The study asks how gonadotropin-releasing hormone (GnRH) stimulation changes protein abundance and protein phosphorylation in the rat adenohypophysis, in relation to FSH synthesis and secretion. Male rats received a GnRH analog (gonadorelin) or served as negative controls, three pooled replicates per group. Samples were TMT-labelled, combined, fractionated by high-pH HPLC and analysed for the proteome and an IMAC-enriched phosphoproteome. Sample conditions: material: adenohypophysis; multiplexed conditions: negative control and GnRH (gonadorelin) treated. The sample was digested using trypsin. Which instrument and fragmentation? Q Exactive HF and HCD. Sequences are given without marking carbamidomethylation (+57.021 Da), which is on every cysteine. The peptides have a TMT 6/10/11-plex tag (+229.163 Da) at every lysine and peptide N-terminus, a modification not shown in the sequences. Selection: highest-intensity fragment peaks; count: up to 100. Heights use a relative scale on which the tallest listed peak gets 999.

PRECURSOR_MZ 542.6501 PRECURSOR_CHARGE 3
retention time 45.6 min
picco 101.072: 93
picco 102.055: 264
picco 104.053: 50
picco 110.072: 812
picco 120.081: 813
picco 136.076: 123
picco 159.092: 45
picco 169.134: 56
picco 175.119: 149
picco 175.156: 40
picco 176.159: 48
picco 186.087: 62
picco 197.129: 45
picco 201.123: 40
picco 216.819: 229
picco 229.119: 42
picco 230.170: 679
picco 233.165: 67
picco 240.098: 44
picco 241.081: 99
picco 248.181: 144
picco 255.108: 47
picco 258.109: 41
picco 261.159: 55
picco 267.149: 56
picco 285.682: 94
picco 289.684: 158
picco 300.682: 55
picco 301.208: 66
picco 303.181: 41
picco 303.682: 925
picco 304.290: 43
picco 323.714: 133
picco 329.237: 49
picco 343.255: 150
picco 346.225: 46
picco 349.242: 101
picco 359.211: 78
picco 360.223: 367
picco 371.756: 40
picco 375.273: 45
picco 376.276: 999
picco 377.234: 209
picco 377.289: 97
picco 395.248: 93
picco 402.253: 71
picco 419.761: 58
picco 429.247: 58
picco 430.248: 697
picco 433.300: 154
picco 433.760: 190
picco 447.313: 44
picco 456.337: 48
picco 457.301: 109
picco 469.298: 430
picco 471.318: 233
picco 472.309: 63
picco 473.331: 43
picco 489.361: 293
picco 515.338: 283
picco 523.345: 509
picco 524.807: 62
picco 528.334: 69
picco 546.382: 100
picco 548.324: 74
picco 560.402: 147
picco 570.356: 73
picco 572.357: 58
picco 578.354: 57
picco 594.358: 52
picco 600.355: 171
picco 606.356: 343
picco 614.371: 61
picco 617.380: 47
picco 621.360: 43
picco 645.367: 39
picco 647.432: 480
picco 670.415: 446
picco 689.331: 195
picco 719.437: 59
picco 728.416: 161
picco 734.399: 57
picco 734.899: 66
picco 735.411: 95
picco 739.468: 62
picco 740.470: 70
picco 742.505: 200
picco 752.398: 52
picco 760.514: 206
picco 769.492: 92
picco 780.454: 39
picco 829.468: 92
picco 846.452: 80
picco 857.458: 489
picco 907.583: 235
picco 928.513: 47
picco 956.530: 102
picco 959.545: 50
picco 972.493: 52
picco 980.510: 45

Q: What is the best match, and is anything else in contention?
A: LQEQEVFFK
How sure: 99%

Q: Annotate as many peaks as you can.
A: imm(Q) = 101.072; imm(E) = 102.055; imm(F) = 120.081; whole tag = 230.170; b1 = 343.255; y1 = 376.276; b2 = 471.318; y2 = 523.345; a3 = 572.357; b3 = 600.355; y3 = 670.415; b4 = 728.416; a5 = 829.468; b5 = 857.458; b6 = 956.530

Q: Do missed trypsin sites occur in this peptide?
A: Missed sites: 0.